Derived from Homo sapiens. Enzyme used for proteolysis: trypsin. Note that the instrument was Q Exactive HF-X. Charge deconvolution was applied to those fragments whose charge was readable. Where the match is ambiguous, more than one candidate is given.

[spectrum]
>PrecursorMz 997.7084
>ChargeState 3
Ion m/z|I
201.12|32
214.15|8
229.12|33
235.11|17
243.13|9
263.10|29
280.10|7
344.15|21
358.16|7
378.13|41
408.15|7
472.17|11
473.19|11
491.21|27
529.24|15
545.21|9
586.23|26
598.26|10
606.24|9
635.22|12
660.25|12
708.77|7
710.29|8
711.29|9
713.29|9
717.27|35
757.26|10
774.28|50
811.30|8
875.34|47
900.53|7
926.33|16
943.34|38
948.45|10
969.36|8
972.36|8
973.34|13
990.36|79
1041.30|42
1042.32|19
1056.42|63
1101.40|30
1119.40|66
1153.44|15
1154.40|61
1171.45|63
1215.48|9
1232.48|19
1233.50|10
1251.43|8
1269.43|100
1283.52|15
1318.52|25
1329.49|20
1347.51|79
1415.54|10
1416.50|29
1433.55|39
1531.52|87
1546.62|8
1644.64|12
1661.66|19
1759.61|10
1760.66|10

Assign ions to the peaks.
y2 +M(+15.99)N 280.10, y3 +Q 408.15, y4 +H 545.21, y5 +D 660.25, y6 +G 717.27, y7 +G 774.28, y8 +T 875.34, y9 +D 990.36, y10 +E 1119.40, y11 +L 1232.48, y12 +D 1347.51, b4 529.24, b8 1041.30, b9 +L 1154.40, b10 +D 1269.43, b10++ 635.22, b11 +F 1416.50, b12 +D 1531.52, b14 +ID 1759.61, y7-CH4SO 710.29, y7-NH3 757.26, y9-H2O 972.36, y9-NH3 973.34, y10-H2O 1101.40, y11-NH3 1215.48, y12-CH4SO 1283.52, y12-H2O 1329.49, b5-H3PO4 598.26, b6-H3PO4 713.29, b8-H3PO4 943.34, b8-H3PO4++ 472.17, b9-H3PO4 1056.42, b10-H3PO4 1171.45, b10-H2O 1251.43, b10-H3PO4++ 586.23, b11-H3PO4 1318.52, b12-H3PO4 1433.55, b13-H3PO4 1546.62, b14-H3PO4 1661.66, internal-DL-CO 201.12, internal-DL 229.12, internal-DF-CO 235.11, internal-LE 243.13, internal-DF 263.10, internal-DDL 344.15, internal-DLE 358.16, internal-DFD 378.13, internal-DLDF 491.21

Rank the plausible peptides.
RNEES(+79.97)DDDLDFDIDLEDTGGDHQM(+15.99)N
Certainty: 0.99